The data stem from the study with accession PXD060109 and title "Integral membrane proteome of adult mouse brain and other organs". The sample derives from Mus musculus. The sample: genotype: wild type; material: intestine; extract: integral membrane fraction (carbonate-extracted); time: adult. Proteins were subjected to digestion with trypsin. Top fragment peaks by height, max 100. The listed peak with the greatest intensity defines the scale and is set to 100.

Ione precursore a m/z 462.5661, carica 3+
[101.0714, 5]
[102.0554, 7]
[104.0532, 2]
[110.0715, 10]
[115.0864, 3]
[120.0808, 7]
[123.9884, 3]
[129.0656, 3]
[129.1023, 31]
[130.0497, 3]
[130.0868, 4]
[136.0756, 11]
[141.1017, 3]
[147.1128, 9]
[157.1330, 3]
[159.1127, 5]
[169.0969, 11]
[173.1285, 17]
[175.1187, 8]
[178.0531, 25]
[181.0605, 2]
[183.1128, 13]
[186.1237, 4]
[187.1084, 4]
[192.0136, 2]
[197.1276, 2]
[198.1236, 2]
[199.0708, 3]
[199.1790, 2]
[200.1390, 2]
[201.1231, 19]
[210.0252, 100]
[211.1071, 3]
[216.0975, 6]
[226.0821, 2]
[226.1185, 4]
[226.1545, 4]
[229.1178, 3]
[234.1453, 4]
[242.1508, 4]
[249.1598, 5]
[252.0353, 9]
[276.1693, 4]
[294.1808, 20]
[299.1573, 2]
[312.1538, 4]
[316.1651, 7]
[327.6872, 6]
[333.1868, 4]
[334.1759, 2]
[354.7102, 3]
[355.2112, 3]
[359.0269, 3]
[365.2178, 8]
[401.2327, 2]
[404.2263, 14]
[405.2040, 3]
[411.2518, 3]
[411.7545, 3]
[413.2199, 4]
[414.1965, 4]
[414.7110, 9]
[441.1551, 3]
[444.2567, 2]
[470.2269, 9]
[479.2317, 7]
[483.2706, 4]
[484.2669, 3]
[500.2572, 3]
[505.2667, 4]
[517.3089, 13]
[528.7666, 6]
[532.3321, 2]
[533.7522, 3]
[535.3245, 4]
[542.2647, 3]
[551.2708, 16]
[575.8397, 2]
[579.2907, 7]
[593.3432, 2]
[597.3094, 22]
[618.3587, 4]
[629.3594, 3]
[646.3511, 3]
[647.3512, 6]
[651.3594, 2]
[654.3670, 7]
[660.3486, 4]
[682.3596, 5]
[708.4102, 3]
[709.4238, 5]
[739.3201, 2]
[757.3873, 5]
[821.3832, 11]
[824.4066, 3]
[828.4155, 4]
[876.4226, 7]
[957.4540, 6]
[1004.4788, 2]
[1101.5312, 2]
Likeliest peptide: EVTVEC(+71.04)HIAGTR (confidence 0.90)
Modifications: propionamide on C6 | Molecular formula: C57H96N18O20S | Theoretical neutral mass: 1384.6769 Da | Precursor error: -0.3 ppm | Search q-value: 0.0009 | From protein: Sodium/potassium-transporting ATPase subunit beta-3 (Atp1b3, P97370) | Neutral mass: 1384.676 Da | Stretches of unproven order: E1-V2
Peak identities:
y1	175.1187
y2	276.1693
y3	333.1868
y4	404.2263
y5	517.3089
y6	654.3670
y6²⁺	327.6872
y7	828.4155
y7²⁺	414.7110
y8	957.4540
y8²⁺	479.2317
y9²⁺	528.7666
y10²⁺	579.2907
b2	229.1178
y3-NH3	316.1651
y8-H2O²⁺	470.2269
b2-H2O	211.1071
b3-H2O	312.1538
a1	102.0554
a2	201.1231
int IAG	242.1508
int EC(+71.04)H	441.1551
Imm-H	110.0715